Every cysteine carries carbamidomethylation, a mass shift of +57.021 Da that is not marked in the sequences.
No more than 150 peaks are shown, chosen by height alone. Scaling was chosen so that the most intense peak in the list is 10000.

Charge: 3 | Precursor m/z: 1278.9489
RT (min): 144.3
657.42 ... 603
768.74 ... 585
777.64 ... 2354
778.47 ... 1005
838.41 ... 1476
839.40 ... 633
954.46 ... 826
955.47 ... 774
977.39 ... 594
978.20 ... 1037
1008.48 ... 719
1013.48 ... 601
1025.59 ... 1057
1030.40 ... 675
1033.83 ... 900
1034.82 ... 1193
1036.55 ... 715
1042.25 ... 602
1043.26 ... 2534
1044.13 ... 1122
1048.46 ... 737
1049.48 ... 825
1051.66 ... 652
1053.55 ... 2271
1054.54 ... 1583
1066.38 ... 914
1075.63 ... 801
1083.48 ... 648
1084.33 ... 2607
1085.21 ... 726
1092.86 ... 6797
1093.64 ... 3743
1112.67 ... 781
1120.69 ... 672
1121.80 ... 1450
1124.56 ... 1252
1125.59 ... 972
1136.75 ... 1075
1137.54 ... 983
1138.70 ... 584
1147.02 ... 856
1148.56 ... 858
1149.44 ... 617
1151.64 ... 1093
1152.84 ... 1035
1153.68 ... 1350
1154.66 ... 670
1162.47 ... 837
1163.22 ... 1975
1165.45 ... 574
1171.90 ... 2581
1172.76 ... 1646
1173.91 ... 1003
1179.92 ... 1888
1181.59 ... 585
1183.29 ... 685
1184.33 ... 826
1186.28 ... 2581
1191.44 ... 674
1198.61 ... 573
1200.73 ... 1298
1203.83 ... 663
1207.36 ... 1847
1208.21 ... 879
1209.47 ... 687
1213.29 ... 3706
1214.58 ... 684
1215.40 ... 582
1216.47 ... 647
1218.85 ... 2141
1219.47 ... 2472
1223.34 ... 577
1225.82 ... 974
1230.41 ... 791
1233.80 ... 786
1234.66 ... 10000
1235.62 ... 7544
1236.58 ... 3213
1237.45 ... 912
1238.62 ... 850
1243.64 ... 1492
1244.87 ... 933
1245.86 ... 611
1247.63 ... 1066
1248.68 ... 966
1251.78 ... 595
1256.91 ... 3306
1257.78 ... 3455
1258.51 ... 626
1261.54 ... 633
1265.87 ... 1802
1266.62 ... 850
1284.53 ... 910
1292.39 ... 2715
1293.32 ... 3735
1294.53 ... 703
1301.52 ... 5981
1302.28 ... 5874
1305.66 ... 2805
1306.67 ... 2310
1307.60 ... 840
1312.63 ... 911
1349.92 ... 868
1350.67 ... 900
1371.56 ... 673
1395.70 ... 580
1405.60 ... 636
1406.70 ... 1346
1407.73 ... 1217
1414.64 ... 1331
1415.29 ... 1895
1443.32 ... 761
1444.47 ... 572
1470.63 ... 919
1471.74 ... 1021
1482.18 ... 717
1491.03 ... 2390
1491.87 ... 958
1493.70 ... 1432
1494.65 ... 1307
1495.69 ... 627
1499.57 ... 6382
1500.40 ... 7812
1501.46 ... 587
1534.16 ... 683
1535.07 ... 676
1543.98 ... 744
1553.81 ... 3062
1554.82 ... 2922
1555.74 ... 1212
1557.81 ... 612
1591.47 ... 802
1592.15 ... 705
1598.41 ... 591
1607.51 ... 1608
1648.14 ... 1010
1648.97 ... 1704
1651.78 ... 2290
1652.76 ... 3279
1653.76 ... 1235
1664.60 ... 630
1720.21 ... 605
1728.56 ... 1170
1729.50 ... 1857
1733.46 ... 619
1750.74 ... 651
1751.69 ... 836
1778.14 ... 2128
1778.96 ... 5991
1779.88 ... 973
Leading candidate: GALEAVN(deam)GGPEAARLFPNSTMVGTGMAPEGISQNEVVY 70% / GALEAVNGGPEAARLFPN(deam)STMVGTGMAPEGISQNEVVY 15%
Protein match: Alpha-N-acetylglucosaminidase (NAGLU, P54802)
Peak labels (first sequence): 838.41 [y7] | 839.40 [y7 iso1] | 1008.48 [y9] | 1043.26 [b21 2+] | 1049.48 [b12-H2O] | 1092.86 [b22 2+] | 1171.90 [b24 2+] | 1234.66 [y11] | 1235.62 [y11 iso1] | 1256.91 [b26-H2O 2+] | 1265.87 [b26 2+] | 1301.52 [b27 2+] | 1305.66 [y12] | 1306.67 [y12 iso1] | 1349.92 [b28 2+] | 1493.70 [y14] | 1494.65 [y14 iso1] | 1499.57 [b31 2+] | 1648.14 [y32 2+] | 1651.78 [y16 or b17] | 1728.56 [b35 2+] | 1750.74 [y17] | 1751.69 [y17 iso1] | 1778.14 [b36 2+]

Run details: The sample under study is from Homo sapiens. Experimental condition: method: Orbitrap Fusion Lumos, chymotrypsin digest, CID. Proteins were cut into peptides with chymotrypsin. The method of fragmentation was CID. Low-resolution MS/MS; allow 0.5 m/z on fragment masses.